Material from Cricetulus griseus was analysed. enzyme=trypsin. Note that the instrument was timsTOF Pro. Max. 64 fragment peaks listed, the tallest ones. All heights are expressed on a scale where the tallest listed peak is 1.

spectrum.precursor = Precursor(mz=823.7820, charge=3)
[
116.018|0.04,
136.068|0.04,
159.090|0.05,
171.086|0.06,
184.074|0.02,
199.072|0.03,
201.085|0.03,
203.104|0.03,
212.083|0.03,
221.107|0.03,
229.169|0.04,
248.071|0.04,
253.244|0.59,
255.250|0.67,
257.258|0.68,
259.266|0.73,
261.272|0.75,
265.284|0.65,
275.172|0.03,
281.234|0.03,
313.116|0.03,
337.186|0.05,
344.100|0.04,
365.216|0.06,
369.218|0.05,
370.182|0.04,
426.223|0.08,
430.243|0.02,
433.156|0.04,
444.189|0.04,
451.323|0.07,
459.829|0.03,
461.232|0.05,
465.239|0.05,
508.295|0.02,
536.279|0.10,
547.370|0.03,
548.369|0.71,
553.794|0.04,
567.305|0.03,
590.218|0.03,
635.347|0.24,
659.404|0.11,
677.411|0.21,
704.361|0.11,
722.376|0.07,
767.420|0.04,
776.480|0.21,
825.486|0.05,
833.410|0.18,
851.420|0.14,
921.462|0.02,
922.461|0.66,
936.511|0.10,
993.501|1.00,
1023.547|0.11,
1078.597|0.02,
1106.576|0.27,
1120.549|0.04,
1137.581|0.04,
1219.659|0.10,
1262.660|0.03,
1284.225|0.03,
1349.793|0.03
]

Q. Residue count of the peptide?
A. A total of 17 residues.

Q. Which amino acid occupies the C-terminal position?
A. Residue: lysine (K).

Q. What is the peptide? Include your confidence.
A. {"(+304.21)-C(+57.02)AVSEAAIILNSC(+57.02)VEPK(+304.21)": "high"}

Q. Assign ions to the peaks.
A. y2 548.369 | y3 677.411 | y4 776.480 | y5 936.511 | y6 1023.547 | y7 1137.581 | b1 465.239 | b2 536.279 | b3 635.347 | b4 722.376 | b5 851.420 | b6 922.461 | b7 993.501 | b8 1106.576 | b9 1219.659 | y3-H2O 659.404 | y7-NH3 1120.549 | b4-H2O 704.361 | b5-H2O 833.410 | internal EA 201.085

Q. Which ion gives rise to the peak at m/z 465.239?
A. The peak at m/z 465.239 is assigned to b1, which represents the first residue (C), charge 1+.

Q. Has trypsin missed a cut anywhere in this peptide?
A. None present.